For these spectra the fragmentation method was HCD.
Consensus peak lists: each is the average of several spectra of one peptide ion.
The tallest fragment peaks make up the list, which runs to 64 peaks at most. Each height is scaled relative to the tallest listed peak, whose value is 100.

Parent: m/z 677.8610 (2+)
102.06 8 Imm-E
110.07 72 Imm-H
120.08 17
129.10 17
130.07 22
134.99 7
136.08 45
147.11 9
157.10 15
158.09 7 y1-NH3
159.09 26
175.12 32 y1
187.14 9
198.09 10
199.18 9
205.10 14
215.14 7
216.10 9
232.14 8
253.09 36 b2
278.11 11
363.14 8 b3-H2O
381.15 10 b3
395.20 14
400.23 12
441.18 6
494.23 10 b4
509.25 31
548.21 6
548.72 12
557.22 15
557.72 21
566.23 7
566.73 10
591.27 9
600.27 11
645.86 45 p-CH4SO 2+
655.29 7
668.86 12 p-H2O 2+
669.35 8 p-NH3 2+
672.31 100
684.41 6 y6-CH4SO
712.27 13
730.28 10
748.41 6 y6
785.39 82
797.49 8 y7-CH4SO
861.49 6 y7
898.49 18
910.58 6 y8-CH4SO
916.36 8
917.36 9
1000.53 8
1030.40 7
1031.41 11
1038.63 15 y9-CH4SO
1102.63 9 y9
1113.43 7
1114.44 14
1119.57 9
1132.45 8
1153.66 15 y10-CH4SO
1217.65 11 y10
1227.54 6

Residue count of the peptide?
Its length is 11 residues.

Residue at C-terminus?
The residue is arginine (R).

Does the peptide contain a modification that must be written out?
Yes. To report: oxidation on M6.

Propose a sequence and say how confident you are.
HDQLLM[Oxidation]LIAER 0.99

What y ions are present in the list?
y1, y6, y7, y9 and y10.

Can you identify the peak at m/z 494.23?
The peak at m/z 494.23 is assigned to b4, which represents the first 4 residues (HDQL), charge 1+.

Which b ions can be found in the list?
b2, b3 and b4.

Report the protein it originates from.
HTH-type transcriptional repressor CsqR (csqR, P32144), residues 12 to 22.